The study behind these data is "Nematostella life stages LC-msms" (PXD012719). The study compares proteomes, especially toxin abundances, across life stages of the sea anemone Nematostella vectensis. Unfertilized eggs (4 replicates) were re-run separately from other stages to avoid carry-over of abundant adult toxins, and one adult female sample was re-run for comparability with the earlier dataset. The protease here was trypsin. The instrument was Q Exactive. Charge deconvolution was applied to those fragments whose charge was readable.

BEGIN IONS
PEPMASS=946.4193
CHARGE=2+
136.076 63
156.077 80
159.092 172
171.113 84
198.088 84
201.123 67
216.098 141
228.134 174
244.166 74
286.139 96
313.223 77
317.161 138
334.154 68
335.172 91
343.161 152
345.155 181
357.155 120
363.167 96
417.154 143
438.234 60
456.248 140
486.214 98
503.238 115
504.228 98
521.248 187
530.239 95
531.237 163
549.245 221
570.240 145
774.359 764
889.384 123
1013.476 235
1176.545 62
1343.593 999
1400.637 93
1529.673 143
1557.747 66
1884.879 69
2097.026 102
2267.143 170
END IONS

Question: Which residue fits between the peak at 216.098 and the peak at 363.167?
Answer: Measured gap 147.069 versus residue mass 147.068: a match to phenylalanine (F).

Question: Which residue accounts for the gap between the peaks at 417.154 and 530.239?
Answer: The distance between the peaks is 113.085, which fits the residue mass of leucine or isoleucine (L/I), 113.084.

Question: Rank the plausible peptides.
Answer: GGTFWPEDIDPFLC(+57.02)TH
Confidence: high
Alternative assignments: none close

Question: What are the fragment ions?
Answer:
* 156.08 = y1
* 417.15 = y3
* 530.24 = y4
* 774.36 = y6
* 889.38 = y7
* 1343.59 = y11
* 1529.67 = y12
* 216.10 = b3
* 363.17 = b4
* 549.25 = b5
* 198.09 = b3-H2O
* 345.16 = b4-H2O
* 531.24 = b5-H2O
* 335.17 = a4
* 521.25 = a5
* 334.15 = FW internal
* 570.24 = PEDID internal
* 159.09 = immonium W

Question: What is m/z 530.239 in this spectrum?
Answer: The peak at m/z 530.239 is assigned to y4, which represents the last 4 residues (LCTH), charge 1+.

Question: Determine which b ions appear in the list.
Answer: b3, b4 and b5.

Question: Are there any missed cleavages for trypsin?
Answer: No missed cleavages.

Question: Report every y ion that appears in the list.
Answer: y1, y3, y4, y6, y7, y11 and y12.